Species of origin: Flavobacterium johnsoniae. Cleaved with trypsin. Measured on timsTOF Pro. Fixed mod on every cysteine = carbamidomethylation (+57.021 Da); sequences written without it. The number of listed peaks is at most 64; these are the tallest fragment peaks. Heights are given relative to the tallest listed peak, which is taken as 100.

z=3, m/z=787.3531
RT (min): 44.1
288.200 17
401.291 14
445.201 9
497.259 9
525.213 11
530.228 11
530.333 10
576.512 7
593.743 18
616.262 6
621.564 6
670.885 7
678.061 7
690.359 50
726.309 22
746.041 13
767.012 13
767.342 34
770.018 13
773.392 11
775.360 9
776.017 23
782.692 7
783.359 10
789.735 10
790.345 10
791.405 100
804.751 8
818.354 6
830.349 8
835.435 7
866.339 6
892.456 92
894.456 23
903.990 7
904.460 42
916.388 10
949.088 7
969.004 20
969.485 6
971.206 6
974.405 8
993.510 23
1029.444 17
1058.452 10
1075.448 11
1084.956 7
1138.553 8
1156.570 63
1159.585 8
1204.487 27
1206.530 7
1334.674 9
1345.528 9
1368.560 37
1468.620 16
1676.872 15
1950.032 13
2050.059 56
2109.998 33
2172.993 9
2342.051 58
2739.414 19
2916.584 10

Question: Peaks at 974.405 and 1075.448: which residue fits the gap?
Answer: They sit 101.043 apart, and that matches threonine (T) (residue mass 101.048).

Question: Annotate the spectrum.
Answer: 288.200 -> y(2) | 401.291 -> y(3) | 497.259 -> y(8)++ | 530.333 -> y(4) | 593.743 -> b(11)-H2O++ | 690.359 -> y(5) | 773.392 -> y(6)-H2O | 791.405 -> y(6) | 892.456 -> y(7) | 974.405 -> b(9) | 993.510 -> y(8) | 1075.448 -> b(10) | 1138.553 -> y(9)-H2O | 1156.570 -> y(9) | 1204.487 -> b(11) | 1468.620 -> b(13)

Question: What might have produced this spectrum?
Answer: DADYAHLMGTEYTTTCELLR (confident, 99%)

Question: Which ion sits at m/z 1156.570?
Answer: At m/z 1156.570 the ion is y(9), which denotes the last 9 residues (YTTTCELLR), charge 1+.